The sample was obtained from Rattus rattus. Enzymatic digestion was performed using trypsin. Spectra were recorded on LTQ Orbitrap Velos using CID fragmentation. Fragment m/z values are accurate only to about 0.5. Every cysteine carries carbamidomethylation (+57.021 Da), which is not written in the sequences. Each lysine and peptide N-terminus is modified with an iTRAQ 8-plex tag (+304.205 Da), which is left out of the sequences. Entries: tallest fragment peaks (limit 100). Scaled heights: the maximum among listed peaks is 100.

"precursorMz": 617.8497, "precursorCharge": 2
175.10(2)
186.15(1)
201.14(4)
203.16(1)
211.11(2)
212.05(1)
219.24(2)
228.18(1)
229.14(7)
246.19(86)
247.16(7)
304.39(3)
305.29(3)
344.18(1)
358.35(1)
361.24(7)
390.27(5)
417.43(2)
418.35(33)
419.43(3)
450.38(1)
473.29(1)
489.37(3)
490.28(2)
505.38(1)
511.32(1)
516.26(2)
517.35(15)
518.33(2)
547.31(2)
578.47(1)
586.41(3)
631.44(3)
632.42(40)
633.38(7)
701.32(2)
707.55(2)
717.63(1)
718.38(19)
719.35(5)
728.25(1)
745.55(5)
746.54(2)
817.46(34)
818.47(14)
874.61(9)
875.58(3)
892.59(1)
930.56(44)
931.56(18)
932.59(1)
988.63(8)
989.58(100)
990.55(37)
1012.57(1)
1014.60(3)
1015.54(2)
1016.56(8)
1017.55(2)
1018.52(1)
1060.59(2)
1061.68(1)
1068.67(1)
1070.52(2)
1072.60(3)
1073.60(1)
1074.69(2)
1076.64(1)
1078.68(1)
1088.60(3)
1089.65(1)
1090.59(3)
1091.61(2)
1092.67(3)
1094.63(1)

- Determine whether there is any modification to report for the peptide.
  None.

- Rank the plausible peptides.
  LVDIEDAR 0.99

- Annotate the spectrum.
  [(229.14, "y2-17"), (246.19, "y2"), (361.24, "y3"), (390.27, "a1"), (418.35, "b1"), (419.43, "b1 isotope"), (489.37, "a2"), (517.35, "b2"), (518.33, "b2 isotope"), (586.41, "y5-17"), (632.42, "b3"), (633.38, "b3 isotope"), (718.38, "y6"), (719.35, "y6 isotope"), (745.55, "b4"), (746.54, "b4 isotope"), (817.46, "y7"), (818.47, "y7 isotope"), (874.61, "b5"), (875.58, "b5 isotope"), (989.58, "b6"), (990.55, "b6 isotope"), (1060.59, "b7"), (1061.68, "b7 isotope")]

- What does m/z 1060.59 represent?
  The peak at m/z 1060.59 is b7: the first 7 residues (LVDIEDA), charge 1+.

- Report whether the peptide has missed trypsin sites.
  No.

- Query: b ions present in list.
  b1, b2, b3, b4, b5, b6 and b7.